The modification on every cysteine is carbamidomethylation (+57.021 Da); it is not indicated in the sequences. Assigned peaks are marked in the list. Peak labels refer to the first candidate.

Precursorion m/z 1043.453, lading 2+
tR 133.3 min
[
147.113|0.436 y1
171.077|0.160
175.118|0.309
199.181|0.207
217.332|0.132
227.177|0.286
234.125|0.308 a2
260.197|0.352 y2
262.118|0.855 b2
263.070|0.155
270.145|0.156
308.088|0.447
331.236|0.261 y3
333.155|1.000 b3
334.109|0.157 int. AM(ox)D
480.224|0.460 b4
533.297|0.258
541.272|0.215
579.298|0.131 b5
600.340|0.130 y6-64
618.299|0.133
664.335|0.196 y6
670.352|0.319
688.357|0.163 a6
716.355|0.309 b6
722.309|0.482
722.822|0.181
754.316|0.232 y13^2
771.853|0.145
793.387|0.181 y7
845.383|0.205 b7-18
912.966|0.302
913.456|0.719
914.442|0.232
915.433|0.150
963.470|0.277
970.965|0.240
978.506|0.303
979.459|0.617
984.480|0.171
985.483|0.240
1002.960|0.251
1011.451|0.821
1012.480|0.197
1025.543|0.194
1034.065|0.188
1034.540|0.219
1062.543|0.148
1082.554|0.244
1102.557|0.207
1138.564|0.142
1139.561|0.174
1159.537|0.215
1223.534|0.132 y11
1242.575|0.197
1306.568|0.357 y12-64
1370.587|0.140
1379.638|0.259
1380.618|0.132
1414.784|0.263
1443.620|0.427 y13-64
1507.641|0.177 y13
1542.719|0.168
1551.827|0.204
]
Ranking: {"NFAFVHM(ox)NNSDEAM(ox)DAIK": "99%"}
Elemental formula: C88H132N24O31S2
Share of listed intensity explained: 37%
Cleavages seen: 11 of 17
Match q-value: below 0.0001
From protein: RNA-binding motif protein 4.3 (rbm4.3, Q6NXC1)
Organism: Danio rerio
Observed mass: 2084.891 Da
Order not fixed by the main ion series: N1-F2, N8-D11, A13-D15

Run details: The sample was taken from Danio rerio. Recorded for this sample: material: whole brain homogenate. Enzyme: trypsin. Instrument | Q Exactive.